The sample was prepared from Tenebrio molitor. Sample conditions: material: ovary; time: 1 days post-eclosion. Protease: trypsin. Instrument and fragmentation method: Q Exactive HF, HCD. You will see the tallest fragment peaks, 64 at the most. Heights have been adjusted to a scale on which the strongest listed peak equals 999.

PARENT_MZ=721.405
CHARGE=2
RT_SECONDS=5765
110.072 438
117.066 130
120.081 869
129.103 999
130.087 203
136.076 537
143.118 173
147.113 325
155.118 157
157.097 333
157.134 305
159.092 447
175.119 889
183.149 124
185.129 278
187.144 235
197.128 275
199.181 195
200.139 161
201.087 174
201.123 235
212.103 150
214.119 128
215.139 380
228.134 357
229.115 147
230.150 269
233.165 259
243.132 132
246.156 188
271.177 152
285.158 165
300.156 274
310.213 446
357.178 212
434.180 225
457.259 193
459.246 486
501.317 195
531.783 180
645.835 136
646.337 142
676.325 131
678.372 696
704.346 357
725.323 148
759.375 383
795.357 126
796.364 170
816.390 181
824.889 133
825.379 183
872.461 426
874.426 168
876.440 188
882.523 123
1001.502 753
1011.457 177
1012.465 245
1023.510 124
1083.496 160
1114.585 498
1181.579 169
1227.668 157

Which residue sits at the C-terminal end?
Arginine, written R.

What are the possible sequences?
LTIIEINNELNR 0.99

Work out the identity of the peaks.
y1 +R at 175.119, y6 at 759.375, y7 +I at 872.461, y8 +E at 1001.502, y9 +I at 1114.585, y10 +I at 1227.668, b2 +LT at 215.139, b2-H2O at 197.128, b3-H2O at 310.213, a2 at 187.144, int. EIN at 357.178

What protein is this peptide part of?
Lipoamide acyltransferase component of branched-chain alpha-keto acid dehydrogenase complex, mitochondrial (GEV33_003520, A0A8J6HR24), residues 1365 to 1376.

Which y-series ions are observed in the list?
y1, y6, y7, y8, y9 and y10.